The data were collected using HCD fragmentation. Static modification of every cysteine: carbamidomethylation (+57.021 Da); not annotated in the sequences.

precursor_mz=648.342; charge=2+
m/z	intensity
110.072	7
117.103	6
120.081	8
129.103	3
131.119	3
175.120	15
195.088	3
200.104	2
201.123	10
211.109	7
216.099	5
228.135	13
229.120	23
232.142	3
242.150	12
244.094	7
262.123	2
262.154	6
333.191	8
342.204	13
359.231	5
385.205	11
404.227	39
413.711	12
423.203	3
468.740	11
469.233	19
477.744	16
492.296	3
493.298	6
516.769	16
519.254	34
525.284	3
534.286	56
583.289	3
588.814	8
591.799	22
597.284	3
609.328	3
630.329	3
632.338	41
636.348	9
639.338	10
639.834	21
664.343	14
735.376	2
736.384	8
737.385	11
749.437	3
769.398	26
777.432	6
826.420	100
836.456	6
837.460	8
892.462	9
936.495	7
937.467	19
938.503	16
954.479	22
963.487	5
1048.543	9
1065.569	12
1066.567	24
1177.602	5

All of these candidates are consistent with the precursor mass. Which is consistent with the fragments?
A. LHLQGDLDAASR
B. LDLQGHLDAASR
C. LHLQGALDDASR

It is B, LDLQGHLDAASR. Ion matches (b and y): 12 for A, 20 for B and 6 for C.

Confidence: 99%
Assignments: imm. H 110.072 | y1 175.120 | int. GH 195.088 | a2 201.123 | b2-H2O 211.109 | b2 229.120 | int. LQ 242.150 | y2 262.154 | y3 333.191 | b3 342.204 | y7++ 385.205 | y4 404.227 | y8++ 413.711 | int. GHLD 423.203 | y9-H2O++ 468.740 | y9-NH3++ 469.233 | y9++ 477.744 | y5 519.254 | y10-H2O++ 525.284 | y10++ 534.286 | y11-NH3++ 583.289 | y11++ 591.799 | y6 632.338 | a6 636.348 | p-H2O++ 639.338 | p-NH3++ 639.834 | b6 664.343 | a7 749.437 | y7 769.398 | b7 777.432 | y8 826.420 | b8 892.462 | y9 954.479 | b9 963.487